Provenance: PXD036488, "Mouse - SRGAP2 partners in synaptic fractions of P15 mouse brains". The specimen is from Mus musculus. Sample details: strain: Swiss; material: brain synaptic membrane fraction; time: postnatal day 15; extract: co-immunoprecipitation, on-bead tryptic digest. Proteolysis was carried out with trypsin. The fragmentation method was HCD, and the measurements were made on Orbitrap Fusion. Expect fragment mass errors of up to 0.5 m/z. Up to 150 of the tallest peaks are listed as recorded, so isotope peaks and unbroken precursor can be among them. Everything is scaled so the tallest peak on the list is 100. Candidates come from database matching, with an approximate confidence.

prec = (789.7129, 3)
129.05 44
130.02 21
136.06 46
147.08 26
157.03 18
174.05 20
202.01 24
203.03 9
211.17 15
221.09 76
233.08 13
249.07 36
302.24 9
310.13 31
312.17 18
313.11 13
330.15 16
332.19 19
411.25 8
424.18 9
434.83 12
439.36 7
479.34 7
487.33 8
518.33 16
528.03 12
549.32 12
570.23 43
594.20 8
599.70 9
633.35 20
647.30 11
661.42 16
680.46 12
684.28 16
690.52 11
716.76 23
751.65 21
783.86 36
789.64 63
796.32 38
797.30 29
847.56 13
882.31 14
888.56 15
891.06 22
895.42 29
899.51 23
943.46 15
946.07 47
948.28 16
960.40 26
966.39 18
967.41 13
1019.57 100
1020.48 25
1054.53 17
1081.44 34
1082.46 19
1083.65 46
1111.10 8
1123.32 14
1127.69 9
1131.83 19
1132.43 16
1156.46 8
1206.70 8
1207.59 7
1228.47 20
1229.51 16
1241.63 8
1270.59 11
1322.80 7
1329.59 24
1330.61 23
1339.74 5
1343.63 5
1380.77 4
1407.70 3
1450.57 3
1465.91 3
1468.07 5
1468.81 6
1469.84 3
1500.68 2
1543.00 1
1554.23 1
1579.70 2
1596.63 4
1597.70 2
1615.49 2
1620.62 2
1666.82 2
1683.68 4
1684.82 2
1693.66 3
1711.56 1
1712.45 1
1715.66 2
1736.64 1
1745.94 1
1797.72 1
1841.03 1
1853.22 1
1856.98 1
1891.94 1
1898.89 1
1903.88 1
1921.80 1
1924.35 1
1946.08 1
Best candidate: NSQFDFLRFDHYLNPYYK
Certainty: very high, 99%
PTMs: none | Calculated mass: 2366.1120 Da | Precursor error: +2.0 ppm | Explained intensity: 41% | Bonds covered: 13 of 17 | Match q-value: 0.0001 | Taxon: Mus musculus | Precursor neutral mass: 2366.117 Da | Residues whose order the peaks leave open: F6-R8, F9-D10, Y12-L13
What each peak is:
- y1-H2O, 129.05
- imm. Y, 136.06
- y1, 147.08
- a2, 174.05
- b2, 202.01
- y2, 310.13
- b3-H2O, 312.17
- b3, 330.15
- y8^2, 549.32
- y4, 570.23
- y10^2, 680.46
- y5, 684.28
- y17^3, 751.65
- parent-H2O^3, 783.86
- y13^2, 888.56
- b14^2, 899.51
- y7-NH3, 943.46
- y14^2, 946.07
- b15^2, 948.28
- y7, 960.40
- y15^2, 1019.57
- y16^2, 1083.65
- b17^2, 1111.10
- b10, 1270.59
- b11, 1407.70
- b13, 1683.68
- b13+i, 1684.82
- b14, 1797.72